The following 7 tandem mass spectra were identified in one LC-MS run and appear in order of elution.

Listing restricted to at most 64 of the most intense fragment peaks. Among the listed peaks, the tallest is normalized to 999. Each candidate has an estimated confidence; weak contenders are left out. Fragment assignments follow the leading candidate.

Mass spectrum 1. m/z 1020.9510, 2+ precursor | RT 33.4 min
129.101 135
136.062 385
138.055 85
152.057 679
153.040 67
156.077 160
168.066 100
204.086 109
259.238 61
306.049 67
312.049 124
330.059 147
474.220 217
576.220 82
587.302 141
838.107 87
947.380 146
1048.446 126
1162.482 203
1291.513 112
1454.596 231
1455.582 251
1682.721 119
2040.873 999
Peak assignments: 156.08: y1 | 947.38: y8 | 1048.45: y9 | 1162.48: y10 | 1291.51: y11 | 1454.60: y12 | 474.22: b4 | 587.30: b5 | 2040.87: precursor
Peptide call: TDKELYENTGQSNFEEH - high
Precursor error: +8.1 ppm | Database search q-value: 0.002

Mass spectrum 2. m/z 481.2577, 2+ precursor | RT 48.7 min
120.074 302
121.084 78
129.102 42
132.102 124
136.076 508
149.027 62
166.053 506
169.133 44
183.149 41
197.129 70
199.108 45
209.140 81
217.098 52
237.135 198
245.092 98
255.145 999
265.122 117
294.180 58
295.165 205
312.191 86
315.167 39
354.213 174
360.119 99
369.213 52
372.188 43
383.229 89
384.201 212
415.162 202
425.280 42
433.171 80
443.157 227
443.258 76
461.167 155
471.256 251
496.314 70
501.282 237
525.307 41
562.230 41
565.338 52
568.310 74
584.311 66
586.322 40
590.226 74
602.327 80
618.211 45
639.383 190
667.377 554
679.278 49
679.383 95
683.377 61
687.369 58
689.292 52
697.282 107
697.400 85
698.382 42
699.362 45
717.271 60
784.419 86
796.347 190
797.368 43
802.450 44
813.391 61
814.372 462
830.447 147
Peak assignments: 166.05: y1 | 265.12: y2 | 312.19: b3 | 425.28: b4 | 496.31: b5 | 697.40: b7 | 586.32: y6-CH4SO | 687.37: y7-CH4SO | 784.42: y8-CH4SO | 294.18: b3-H2O | 565.34: b6-H2O | 679.38: b7-H2O | 183.15: a2
Peptide call: LPTLASNVM(+15.99) - high
Precursor error: +6.1 ppm | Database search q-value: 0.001
Likely co-fragmented peptide: KADGVPVYL [z=2] - 132.10: y1 | 295.17: y2 | 315.17: b3 | 372.19: b4 | 471.26: b5 | 568.31: b6 | 667.38: b7 | 830.45: b8

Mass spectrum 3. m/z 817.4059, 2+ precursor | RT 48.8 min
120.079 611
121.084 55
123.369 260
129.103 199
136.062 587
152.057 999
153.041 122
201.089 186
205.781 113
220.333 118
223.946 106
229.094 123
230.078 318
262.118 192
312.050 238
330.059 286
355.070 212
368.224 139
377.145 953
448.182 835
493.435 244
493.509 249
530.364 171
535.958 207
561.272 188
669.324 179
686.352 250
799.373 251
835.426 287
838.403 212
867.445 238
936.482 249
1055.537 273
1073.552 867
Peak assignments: 835.43: y7 | 936.48: y8 | 1073.55: y9 | 230.08: b2 | 377.15: b3 | 448.18: b4 | 561.27: b5 | 799.37: b7 | 201.09: y2-H2O | 1055.54: y9-H2O | 229.09: int(NN) | 262.12: int(NF) | 120.08: immonium F
Peptide call: NDFAIHTLKNNFEA - high
Precursor error: +4.7 ppm | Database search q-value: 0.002

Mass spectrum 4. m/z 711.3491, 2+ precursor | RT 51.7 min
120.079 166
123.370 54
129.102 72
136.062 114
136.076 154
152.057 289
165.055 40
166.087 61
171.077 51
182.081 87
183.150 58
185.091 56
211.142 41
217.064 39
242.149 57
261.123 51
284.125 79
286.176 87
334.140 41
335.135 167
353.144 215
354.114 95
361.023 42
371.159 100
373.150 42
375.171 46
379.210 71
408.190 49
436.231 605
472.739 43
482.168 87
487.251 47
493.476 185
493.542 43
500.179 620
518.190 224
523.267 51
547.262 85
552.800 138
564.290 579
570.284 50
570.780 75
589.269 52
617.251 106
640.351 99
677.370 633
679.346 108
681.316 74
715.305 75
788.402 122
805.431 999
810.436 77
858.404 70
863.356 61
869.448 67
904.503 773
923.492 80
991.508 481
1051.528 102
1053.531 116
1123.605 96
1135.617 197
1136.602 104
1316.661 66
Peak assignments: 166.09: y1 | 379.21: y3 | 436.23: y4 | 564.29: y5 | 677.37: y6 | 805.43: y7 | 904.50: y8 | 1051.53: y9 | 284.13: b3 | 371.16: b4 | 518.19: b5 | 617.25: b6 | 858.40: b8 | 547.26: y5-NH3 | 788.40: y7-NH3 | 353.14: b4-H2O | 500.18: b5-H2O | 589.27: a6 | 679.35: precursor-CH4SO++ | 242.15: int(QL) | 375.17: int(M(+15.99)VQ) | 120.08: immonium F
Peptide call: (-17.03)-QATSM(+15.99)VQLQGGRF - very high
Precursor error: +4.7 ppm | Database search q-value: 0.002

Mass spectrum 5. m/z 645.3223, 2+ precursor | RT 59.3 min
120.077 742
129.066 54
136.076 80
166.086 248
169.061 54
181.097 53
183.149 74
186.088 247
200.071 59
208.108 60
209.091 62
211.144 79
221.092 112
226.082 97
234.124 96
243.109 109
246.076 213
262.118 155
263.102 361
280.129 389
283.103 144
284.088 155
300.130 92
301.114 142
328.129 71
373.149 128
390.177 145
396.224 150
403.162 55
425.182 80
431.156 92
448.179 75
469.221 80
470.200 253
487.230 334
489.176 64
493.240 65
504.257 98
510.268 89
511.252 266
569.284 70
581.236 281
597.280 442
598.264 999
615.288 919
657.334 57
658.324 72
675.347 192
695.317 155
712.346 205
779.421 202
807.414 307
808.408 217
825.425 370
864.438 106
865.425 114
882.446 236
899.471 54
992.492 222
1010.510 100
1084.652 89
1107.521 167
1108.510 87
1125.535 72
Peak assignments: 166.09: y1 | 280.13: y2 | 675.35: y6 | 487.23: b4 | 615.29: b5 | 712.35: b6 | 825.43: b7 | 882.45: b8 | 1010.51: b9 | 262.12: y2-H2O | 263.10: y2-NH3 | 390.18: y3-H2O | 448.18: y4-NH3 | 658.32: y6-NH3 | 208.11: b2-H2O | 209.09: b2-NH3 | 469.22: b4-H2O | 470.20: b4-NH3 | 597.28: b5-H2O | 598.26: b5-NH3 | 695.32: b6-NH3 | 807.41: b7-H2O | 864.44: b8-H2O | 865.43: b8-NH3 | 992.49: b9-H2O | 1107.52: b10-NH3 | 183.15: int(PL-CO) | 186.09: int(GQ) | 211.14: int(PL) | 243.11: int(NQ) | 300.13: int(GQN) | 396.22: int(QPLG) | 510.27: int(PLGQN)
Peptide call: QPFNQPLGQNF - very high
Precursor error: +7.8 ppm | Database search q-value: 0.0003

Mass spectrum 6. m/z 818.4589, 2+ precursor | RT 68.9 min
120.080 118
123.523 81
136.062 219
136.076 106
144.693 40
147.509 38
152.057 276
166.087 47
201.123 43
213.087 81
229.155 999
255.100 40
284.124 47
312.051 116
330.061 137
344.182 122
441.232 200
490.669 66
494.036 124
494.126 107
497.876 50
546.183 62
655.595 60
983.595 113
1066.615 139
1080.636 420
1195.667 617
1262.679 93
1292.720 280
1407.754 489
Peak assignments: 229.16: y2 | 344.18: y3 | 441.23: y4 | 213.09: b2 | 284.12: b3 | 1066.62: b10 | 1195.67: b11 | 1292.72: b12 | 1407.75: b13 | 201.12: int(SL)
Peptide call: DPAVIRSLTLEPDPI - high
Precursor error: +9.4 ppm | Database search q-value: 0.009

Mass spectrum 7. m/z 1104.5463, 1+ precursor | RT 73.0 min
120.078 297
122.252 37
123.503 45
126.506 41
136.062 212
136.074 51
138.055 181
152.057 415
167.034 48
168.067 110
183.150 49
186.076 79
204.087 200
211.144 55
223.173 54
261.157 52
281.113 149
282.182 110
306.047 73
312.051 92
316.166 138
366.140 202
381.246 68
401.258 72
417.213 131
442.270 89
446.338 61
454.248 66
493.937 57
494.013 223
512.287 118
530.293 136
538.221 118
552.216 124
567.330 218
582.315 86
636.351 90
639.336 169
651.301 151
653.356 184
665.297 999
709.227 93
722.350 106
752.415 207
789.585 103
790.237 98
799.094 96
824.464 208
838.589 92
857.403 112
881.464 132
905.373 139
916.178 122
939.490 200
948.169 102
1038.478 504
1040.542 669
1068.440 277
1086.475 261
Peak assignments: 538.22: y5 | 651.30: y6 | 722.35: y7 | 454.25: b4 | 567.33: b5 | 824.46: b8 | 939.49: b9 | 636.35: b6-H2O | 1040.54: precursor-CH4SO
Peptide call: WPVALSGLDM(+15.99) - high
Precursor error: +6.2 ppm | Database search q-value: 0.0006

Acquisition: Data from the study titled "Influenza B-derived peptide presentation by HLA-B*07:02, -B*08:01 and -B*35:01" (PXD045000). This sample is of Homo sapiens origin. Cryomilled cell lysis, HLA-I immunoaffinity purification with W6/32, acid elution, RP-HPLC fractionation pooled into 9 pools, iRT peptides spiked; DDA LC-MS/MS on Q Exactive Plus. Sample details: strain: C1R.B*35:01; material: B-lymphoblastoid cells; genotype: transfected with HLA-B*35:01; treatment: uninfected; extract: HLA class I peptides immunopurified with W6/32 antibody; fraction: pool 1. The experiment did not involve protease digestion of the sample.